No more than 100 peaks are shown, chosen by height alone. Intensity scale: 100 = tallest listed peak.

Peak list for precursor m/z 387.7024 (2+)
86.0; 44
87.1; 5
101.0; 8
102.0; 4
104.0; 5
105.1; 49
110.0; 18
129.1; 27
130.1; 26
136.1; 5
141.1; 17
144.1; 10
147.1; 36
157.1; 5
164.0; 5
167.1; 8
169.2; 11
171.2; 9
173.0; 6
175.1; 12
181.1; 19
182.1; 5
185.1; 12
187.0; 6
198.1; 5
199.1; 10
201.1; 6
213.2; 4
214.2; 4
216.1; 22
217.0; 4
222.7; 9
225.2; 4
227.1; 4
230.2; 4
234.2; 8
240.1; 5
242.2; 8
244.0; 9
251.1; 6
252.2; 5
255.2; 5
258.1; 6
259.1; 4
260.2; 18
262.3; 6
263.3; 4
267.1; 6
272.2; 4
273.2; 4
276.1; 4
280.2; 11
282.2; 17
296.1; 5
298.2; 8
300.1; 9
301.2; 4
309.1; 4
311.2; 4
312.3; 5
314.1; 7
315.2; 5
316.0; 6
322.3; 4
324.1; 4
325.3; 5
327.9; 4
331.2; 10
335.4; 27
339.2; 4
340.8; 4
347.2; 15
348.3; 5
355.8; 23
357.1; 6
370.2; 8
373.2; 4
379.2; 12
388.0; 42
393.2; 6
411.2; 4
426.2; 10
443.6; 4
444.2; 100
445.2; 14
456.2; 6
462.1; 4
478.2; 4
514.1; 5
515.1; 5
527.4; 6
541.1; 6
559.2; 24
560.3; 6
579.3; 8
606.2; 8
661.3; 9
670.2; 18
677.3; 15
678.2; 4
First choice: SQDPSLK, strong
Modified residues: none; Error: -2.2 ppm; Share of listed intensity explained: 36%; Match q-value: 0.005; Source protein: Apoptosis-stimulating of p53 protein 2 (TP53BP2, Q13625); Observed mass: 773.390 Da; Residues whose order the peaks leave open: S1-Q2
Assignments: y1 +K = 147.1; y2 +L = 260.2; y3 +S = 347.2; y4 +P = 444.2; y4++ = 222.7; y5 +D = 559.2; y5++ = 280.2; b2 +SQ = 216.1; b3 +D = 331.2; b5 +PS = 515.1; y1-H2O = 129.1; y2-H2O = 242.2; y4-H2O = 426.2; b2-H2O = 198.1; b2-NH3 = 199.1; b3-NH3 = 314.1; immonium L/I = 86.0; y4 13C = 445.2; y5 13C = 560.3

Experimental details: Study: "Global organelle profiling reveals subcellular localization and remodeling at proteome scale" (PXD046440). The study covers Homo sapiens and Human coronavirus OC43. Sample conditions: strain: HEK293; material: cells. The enzyme used for digestion was trypsin. Note that the data were acquired on Orbitrap Fusion Lumos with HCD fragmentation. Expect fragment mass errors of up to 0.5 m/z.